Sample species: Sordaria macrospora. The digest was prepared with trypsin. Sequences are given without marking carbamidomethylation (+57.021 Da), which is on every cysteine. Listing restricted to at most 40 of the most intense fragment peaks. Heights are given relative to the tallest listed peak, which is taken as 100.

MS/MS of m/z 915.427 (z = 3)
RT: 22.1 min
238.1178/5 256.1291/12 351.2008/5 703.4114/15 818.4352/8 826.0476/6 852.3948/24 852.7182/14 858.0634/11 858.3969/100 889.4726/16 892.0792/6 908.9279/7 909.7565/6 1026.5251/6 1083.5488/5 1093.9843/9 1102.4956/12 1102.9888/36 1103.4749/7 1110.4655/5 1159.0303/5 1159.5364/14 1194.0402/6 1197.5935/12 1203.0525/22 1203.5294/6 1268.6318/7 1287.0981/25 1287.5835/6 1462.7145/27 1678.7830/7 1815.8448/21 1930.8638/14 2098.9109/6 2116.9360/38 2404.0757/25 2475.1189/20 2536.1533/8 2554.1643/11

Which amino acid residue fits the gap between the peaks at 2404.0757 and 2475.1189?
For a gap of 71.0432, the match is alanine (A), with residue mass 71.0371.

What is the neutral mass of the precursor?
The m/z less the proton mass (1.00728), all multiplied by 3, is 2743.259 Da.

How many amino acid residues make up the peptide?
It contains 27 residues.

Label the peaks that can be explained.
{"y6": 703.41, "y7": 818.44, "y8": 889.47, "y9": 1026.53, "y10": 1083.55, "y11": 1197.59, "y12": 1268.63, "y14": 1462.71, "y16": 1678.78, "y17": 1815.84, "y18": 1930.86, "y20": 2116.94, "y21++": 1102.50, "y22++": 1159.03, "y23": 2404.08, "y24": 2475.12, "y25+++": 858.06, "y20-H2O": 2098.91, "y21-NH3++": 1093.98, "y23-NH3++": 1194.04, "y25-H2O": 2554.16, "precursor-NH3+++": 909.76, "internal PAS-H2O": 238.12, "internal PAS": 256.13, "y22++ iso1": 1159.54}

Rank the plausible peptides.
ATPASLSGEDHTN[+0.9840]GHANGHADNLSTLR
ID confidence: 0.95
Also possible: none found